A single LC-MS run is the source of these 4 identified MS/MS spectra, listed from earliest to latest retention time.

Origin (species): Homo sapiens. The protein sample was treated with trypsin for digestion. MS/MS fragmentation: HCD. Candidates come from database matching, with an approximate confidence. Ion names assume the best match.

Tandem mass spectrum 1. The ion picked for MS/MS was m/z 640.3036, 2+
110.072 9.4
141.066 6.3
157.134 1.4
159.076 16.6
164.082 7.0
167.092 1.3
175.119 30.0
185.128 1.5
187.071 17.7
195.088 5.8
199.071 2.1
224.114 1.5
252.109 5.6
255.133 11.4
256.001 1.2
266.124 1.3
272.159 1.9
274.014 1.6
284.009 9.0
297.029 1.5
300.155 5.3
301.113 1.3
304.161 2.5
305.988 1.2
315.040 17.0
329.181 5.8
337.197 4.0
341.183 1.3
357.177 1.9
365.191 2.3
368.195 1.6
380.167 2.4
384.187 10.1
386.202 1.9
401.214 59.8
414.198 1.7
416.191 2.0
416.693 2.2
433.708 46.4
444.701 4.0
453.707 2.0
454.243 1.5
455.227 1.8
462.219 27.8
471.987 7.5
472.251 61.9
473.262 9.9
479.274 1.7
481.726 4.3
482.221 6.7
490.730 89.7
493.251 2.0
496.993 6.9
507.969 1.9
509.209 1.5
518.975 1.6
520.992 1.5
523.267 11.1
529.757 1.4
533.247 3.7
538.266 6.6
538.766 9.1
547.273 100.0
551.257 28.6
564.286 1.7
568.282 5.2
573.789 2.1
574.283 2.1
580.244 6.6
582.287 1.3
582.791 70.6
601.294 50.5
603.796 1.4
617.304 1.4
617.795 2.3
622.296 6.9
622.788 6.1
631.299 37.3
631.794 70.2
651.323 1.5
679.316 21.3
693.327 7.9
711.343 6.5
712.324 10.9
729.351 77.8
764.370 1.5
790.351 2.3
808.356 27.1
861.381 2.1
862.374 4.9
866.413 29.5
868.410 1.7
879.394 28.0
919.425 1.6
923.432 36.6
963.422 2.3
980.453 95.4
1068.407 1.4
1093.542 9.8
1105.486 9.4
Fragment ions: 175.119: y1 +R; 304.161: y2 +E; 401.214: y3 +P; 472.251: y4 +A; 601.294: y5 +E; 729.351: y6 +Q; 866.413: y7 +H; 433.708: y7++; 923.432: y8 +G; 462.219: y8++; 980.453: y9 +G; 490.730: y9++; 1093.542: y10 +L; 547.273: y10++; 582.791: y11++ +A; 187.071: b2 +N[Deamidated]A; 300.155: b3 +L; 357.177: b4 +G; 414.198: b5 +G; 551.257: b6 +H; 679.316: b7 +Q; 808.356: b8 +E; 879.394: b9 +A; 1105.486: b11 +PE; 384.187: y3-NH3; 454.243: y4-H2O; 455.227: y4-NH3; 711.343: y6-H2O; 712.324: y6-NH3; 453.707: y8-NH3++; 963.422: y9-NH3; 481.726: y9-H2O++; 482.221: y9-NH3++; 538.266: y10-H2O++; 573.789: y11-H2O++; 574.283: y11-NH3++; 533.247: b6-H2O; 790.351: b8-H2O; 861.381: b9-H2O; 862.374: b9-NH3; 159.076: a2; 272.159: a3; 329.181: a4; 386.202: a5; 651.323: a7; 631.299: p-H2O++; 631.794: p-NH3++; 157.134: int. AL-CO; 167.092: int. GH-CO; 185.128: int. AL; 195.088: int. GH; 252.109: int. GGH; 266.124: int. HQ; 365.191: int. LGGH; 380.167: int. GGHQ; 110.072: imm H
Best candidate: N[Deamidated]ALGGHQEAPER - confident, 99%
Modifications: deamidation on N1 | Precursor error: -2.1 ppm | Species: Homo sapiens | Stretches of unproven order: none

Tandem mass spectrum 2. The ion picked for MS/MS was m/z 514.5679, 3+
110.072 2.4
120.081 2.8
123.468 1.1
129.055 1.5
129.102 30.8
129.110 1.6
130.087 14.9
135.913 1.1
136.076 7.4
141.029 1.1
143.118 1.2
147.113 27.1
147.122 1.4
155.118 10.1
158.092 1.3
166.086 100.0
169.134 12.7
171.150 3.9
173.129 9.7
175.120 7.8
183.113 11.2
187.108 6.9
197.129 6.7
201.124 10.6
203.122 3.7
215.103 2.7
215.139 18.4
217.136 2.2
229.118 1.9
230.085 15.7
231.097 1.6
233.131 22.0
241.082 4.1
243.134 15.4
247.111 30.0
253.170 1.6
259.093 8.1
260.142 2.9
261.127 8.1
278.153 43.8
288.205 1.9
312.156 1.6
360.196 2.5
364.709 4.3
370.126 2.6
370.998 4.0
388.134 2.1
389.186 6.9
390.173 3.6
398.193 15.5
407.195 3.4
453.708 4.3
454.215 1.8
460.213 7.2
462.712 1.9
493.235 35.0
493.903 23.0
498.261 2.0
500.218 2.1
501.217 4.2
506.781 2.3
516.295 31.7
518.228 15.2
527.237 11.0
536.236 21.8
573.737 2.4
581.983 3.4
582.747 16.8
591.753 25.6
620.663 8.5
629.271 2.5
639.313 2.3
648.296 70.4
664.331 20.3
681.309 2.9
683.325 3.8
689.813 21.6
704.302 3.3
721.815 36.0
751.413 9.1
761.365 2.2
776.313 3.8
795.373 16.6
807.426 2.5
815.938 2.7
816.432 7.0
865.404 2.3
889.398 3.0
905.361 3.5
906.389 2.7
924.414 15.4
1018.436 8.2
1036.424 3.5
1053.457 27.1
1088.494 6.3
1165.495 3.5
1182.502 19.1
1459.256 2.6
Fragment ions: 147.113: y1 +K; 278.153: y2 +M; 407.195: y3 +E; 536.236: y4 +E; 664.331: y5 +K; 795.373: y6 +M; 398.193: y6++; 924.414: y7 +E; 462.712: y7++; 1053.457: y8 +E; 527.237: y8++; 1182.502: y9 +E; 591.753: y9++; 648.296: y10++ +I; 721.815: y11++ +M[Oxidation]; 247.111: b2 +VM[Oxidation]; 360.196: b3 +I; 129.102: y1-H2O; 130.087: y1-NH3; 260.142: y2-H2O; 261.127: y2-NH3; 389.186: y3-H2O; 390.173: y3-NH3; 518.228: y4-H2O; 453.708: y7-H2O++; 1036.424: y8-NH3; 582.747: y9-H2O++; 689.813: y11-CH4SO++; 183.113: b2-CH4SO; 683.325: b6-CH4SO; 493.235: p-CH4SO+++; 215.139: int. IE-CO; 231.097: int. EE-CO; 241.082: int. EE-H2O; 243.134: int. IE; 259.093: int. EE; 370.126: int. EEE-H2O; 388.134: int. EEE; 501.217: int. IEEE
Best candidate: VM[Oxidation]IEEEMKEEMK - confident, 99%
Modifications: oxidation on M2 | Precursor error: -0.3 ppm | Species: Homo sapiens | Stretches of unproven order: none

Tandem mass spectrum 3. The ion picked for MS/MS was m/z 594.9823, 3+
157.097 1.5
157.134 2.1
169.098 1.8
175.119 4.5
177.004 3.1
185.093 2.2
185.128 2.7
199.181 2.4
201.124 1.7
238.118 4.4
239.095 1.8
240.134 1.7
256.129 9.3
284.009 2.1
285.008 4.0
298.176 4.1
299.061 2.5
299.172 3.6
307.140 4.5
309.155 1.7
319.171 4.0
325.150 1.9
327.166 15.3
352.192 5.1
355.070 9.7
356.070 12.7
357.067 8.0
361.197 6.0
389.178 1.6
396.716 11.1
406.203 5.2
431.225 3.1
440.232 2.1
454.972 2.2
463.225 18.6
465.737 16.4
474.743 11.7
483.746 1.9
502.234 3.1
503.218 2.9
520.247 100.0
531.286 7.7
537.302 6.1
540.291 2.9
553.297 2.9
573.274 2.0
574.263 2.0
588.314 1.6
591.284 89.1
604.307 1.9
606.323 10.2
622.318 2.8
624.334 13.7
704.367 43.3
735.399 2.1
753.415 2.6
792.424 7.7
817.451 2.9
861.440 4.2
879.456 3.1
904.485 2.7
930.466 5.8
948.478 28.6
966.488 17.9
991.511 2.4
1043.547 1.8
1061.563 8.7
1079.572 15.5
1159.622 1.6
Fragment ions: 175.119: y1 +R; 319.171: y3 +GS; 406.203: y4 +S; 463.225: y5 +G; 520.247: y6 +G; 591.284: y7 +A; 704.367: y8 +L; 817.451: y9 +L; 904.485: y10 +S; 991.511: y11 +S; 185.093: b2 +SP; 256.129: b3 +A; 327.166: b4 +A; 537.302: b6 +PL; 624.334: b7 +S; 792.424: b9 +PA; 879.456: b10 +S; 966.488: b11 +S; 1079.572: b12 +L; 389.178: y4-NH3; 502.234: y6-H2O; 503.218: y6-NH3; 573.274: y7-H2O; 574.263: y7-NH3; 238.118: b3-H2O; 309.155: b4-H2O; 606.323: b7-H2O; 861.440: b10-H2O; 948.478: b11-H2O; 1061.563: b12-H2O; 157.097: a2; 299.172: a4; 157.134: int. LA-CO; 169.098: int. PA; 185.128: int. LA; 201.124: int. LS; 240.134: int. PAA; 298.176: int. PLS; 553.297: int. PLSPAS
Best candidate: SPAAPLSPASSLLAGGSGSR - confident, 98%
Modifications: none | Precursor error: -1.2 ppm | Species: Homo sapiens | Stretches of unproven order: S1-P2, P5-L6, P8-A9, G18-S19

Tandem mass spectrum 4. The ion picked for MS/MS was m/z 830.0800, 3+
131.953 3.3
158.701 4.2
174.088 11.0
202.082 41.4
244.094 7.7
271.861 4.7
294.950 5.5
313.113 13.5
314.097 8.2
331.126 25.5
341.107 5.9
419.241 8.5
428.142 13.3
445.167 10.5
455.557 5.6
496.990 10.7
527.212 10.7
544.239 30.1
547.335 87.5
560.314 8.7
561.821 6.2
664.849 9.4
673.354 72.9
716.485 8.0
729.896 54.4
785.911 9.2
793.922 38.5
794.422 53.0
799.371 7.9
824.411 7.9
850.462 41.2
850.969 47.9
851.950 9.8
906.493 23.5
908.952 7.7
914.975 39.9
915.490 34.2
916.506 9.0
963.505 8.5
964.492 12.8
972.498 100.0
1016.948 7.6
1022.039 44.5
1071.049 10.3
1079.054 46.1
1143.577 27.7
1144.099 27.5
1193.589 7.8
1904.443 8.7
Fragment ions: 547.335: y4; 673.354: y11++; 729.896: y12++ +L; 793.922: y13++ +Q; 850.462: y14++ +L; 914.975: y15++ +E; 972.498: y16++ +D; 1022.039: y17++ +V; 1079.054: y18++ +N; 1143.577: y19++ +E; 202.082: b2 +NS; 331.126: b3 +E; 445.167: b4 +N; 544.239: b5 +V; 664.849: y11-NH3++; 963.505: y16-H2O++; 313.113: b3-H2O; 314.097: b3-NH3; 428.142: b4-NH3; 527.212: b5-NH3; 174.088: a2; 244.094: int. EN; 794.422: y13++ isotope; 850.969: y14++ isotope
Best candidate: NSENVDELQLPEGFRPDFRPK picked at isotope +1 - fairly confident, 90%
Modifications: none | Species: Homo sapiens | Stretches of unproven order: N1-S2, P11-D17, F18-K21